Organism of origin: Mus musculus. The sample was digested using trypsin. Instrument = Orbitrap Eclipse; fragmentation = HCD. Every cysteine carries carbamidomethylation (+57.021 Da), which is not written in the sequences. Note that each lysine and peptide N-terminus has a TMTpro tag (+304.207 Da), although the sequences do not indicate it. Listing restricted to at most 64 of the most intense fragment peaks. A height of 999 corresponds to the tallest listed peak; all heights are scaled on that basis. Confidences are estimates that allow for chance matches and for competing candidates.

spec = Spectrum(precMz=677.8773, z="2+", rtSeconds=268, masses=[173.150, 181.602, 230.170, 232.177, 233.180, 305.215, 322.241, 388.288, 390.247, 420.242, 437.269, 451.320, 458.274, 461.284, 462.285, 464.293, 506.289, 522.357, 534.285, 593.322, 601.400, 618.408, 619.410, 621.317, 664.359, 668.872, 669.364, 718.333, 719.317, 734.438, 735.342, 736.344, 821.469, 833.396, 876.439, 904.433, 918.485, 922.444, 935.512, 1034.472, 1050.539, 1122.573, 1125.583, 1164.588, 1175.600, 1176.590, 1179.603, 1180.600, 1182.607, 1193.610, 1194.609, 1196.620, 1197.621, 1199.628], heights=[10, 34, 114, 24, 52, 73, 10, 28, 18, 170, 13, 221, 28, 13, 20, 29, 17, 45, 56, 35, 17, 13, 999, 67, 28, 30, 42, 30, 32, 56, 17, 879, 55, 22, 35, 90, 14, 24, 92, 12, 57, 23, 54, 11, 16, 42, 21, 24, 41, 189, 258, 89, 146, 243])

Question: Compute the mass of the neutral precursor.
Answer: 1353.740 Da, which is the difference m/z − 1.00728 multiplied by 2.

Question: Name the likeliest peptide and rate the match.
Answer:
#1 DNSDPAK	0.99

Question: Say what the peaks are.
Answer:
m/z 619.410: y3+
m/z 736.344: b4+
m/z 451.320: y1+
m/z 420.242: b1+
m/z 935.512: y6+
m/z 904.433: b6+
m/z 305.215: intact tag
m/z 621.317: b3+
m/z 734.438: y4+
m/z 534.285: b2+
m/z 821.469: y5+
m/z 522.357: y2+
m/z 669.364: precursor-NH3++
m/z 593.322: a3+
m/z 876.439: a6+
m/z 719.317: b4-NH3+
m/z 718.333: b4-H2O+
m/z 668.872: precursor-H2O++
m/z 833.396: b5+
m/z 506.289: a2+
m/z 601.400: y3-H2O+
m/z 918.485: y6-NH3+